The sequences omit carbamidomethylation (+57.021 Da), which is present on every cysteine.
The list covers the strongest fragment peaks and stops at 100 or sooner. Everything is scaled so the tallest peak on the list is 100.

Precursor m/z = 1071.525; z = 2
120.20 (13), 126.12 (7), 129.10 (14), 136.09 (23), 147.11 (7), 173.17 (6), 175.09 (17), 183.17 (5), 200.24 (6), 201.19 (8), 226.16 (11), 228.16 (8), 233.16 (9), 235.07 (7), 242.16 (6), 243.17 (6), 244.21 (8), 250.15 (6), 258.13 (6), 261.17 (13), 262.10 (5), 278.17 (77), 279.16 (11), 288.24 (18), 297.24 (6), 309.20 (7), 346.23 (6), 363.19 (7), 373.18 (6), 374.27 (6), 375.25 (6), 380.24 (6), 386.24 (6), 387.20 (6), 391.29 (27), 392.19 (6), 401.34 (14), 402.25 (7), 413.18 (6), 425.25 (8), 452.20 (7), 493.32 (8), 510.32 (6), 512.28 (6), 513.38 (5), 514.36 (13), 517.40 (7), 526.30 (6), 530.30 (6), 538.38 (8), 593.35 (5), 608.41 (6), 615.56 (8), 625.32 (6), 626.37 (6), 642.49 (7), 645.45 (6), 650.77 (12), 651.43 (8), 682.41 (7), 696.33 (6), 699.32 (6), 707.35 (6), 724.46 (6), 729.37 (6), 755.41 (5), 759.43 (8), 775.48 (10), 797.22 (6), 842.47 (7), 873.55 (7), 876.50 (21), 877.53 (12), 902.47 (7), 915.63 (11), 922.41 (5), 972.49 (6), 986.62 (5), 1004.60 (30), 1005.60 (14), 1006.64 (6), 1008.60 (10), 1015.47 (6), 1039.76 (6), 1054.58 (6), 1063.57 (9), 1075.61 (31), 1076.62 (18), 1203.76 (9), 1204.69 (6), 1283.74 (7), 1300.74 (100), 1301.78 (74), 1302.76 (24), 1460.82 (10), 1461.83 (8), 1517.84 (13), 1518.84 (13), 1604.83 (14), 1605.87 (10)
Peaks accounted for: {"120.20": "F immonium", "175.09": "y1", "250.15": "a2", "261.17": "b2-NH3", "278.17": "b2", "288.24": "y2", "363.19": "a3", "373.18": "b3-H2O", "374.27": "b3-NH3", "391.29": "b3", "392.19": "b3 13C", "401.34": "y3", "510.32": "a4", "514.36": "y4", "608.41": "b5-NH3", "615.56": "y5", "625.32": "b5", "650.77": "y11 2+", "682.41": "b6", "759.43": "y13 2+", "775.48": "y6", "842.47": "b7", "876.50": "y7", "877.53": "y7 13C", "922.41": "b8-NH3", "986.62": "y8-H2O", "1004.60": "y8", "1005.60": "y8 13C", "1075.61": "y9", "1076.62": "y9 13C", "1203.76": "y10", "1204.69": "y10 13C", "1283.74": "y11-NH3", "1300.74": "y11", "1301.78": "y11 13C", "1460.82": "y12", "1461.83": "y12 13C", "1517.84": "y13", "1518.84": "y13 13C", "1604.83": "y14", "1605.87": "y14 13C"}
Top hit: YNIFSGCPQAQTCTIILR
Confidence in the match: confident
Elemental formula: C93H148N26O28S2
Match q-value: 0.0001
Organism: Exaiptasia diaphana
Measured neutral mass: 2141.035 Da

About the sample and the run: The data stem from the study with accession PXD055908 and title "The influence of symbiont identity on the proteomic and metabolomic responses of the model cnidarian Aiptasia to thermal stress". Species: Exaiptasia diaphana. Sample conditions: material: host tissue fraction (symbionts removed). Digestion: trypsin. Peptides were fragmented with HCD and the spectra were recorded on Orbitrap Fusion Lumos. Fragment masses are of low resolution, good to about 0.5 m/z.